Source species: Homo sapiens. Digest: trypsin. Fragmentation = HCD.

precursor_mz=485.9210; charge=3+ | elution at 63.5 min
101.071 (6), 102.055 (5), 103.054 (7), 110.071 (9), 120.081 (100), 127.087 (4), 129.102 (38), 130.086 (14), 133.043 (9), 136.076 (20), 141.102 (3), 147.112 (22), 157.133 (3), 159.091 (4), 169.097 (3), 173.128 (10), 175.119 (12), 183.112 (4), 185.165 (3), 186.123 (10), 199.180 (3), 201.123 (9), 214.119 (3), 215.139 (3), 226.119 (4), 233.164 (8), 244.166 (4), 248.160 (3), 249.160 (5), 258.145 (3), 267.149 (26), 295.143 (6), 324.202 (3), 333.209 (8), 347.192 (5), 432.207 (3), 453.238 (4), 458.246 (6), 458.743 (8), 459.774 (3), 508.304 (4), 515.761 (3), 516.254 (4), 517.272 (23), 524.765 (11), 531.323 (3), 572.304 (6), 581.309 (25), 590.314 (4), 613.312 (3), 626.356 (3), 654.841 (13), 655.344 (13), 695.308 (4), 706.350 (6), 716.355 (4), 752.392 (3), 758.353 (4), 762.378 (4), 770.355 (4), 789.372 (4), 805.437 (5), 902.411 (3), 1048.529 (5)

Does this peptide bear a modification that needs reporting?
No, nothing to report.

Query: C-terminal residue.
Lysine, i.e. K.

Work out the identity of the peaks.
101.07 (imm. Q), 102.06 (imm. E), 120.08 (imm. F), 129.10 (y1-H2O+), 130.09 (y1-NH3+), 147.11 (y1+), 258.15 (y2-H2O+), 267.15 (a2+), 295.14 (b2+), 347.19 (y3+), 458.25 (y8-H2O++), 458.74 (y8-NH3++), 515.76 (y9-H2O++), 516.25 (y9-NH3++), 524.77 (y9++), 572.30 (y5-H2O+), 581.31 (y10++), 590.31 (y5+), 654.84 (y11++), 655.34 (y11++ isotope), 805.44 (y7+), 1048.53 (y9+)

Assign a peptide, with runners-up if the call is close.
FFIDQSKKDAEK, 0.99

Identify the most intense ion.
m/z: 120.081 | Ion: imm. F | Description: the immonium ion of phenylalanine